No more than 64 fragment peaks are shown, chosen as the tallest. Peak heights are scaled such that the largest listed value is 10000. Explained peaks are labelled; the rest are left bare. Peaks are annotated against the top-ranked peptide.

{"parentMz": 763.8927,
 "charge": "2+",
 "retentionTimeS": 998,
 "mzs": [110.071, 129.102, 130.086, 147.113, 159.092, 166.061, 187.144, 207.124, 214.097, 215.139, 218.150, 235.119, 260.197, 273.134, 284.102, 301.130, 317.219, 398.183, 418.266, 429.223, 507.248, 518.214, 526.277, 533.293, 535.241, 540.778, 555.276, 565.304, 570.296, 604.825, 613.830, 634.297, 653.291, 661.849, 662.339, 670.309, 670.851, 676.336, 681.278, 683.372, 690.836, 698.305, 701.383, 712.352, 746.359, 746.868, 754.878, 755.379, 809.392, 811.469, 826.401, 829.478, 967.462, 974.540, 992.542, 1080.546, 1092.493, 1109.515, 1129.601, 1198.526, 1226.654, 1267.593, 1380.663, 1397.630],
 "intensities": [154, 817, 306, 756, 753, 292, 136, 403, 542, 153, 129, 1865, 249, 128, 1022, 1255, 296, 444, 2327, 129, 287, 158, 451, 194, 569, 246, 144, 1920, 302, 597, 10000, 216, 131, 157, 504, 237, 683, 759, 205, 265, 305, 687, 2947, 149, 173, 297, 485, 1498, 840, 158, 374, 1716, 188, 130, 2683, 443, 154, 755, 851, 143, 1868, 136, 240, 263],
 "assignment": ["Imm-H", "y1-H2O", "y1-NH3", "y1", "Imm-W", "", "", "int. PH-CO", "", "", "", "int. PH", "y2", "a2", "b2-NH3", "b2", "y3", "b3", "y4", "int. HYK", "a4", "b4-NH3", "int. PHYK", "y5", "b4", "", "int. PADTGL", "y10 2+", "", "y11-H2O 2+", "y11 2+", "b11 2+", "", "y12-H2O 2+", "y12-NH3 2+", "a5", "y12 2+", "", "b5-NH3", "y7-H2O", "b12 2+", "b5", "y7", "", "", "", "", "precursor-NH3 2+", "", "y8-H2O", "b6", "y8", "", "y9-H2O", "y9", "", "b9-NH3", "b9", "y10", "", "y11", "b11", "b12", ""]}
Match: WNPHYKPADTGLK
Probability correct: 99%
Elemental formula: C71H103N19O19
Matched intensity: 88%
Cleavages seen: 11 of 12
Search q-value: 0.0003
Source protein: 4-hydroxyphenylpyruvate dioxygenase (Celly_1077, F0REV1)
Position in protein: 170-182
Species: Cellulophaga lytica
Order not fixed by the main ion series: P7-A8

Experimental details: The study's record names Cellulophaga lytica and Pseudosulfitobacter pseudonitzschiae. Experimental condition: material: cells from agar colonies; medium: RMAR agar (1.2% agar). Enzyme: trypsin. Measured on Orbitrap Exploris 480 (HCD).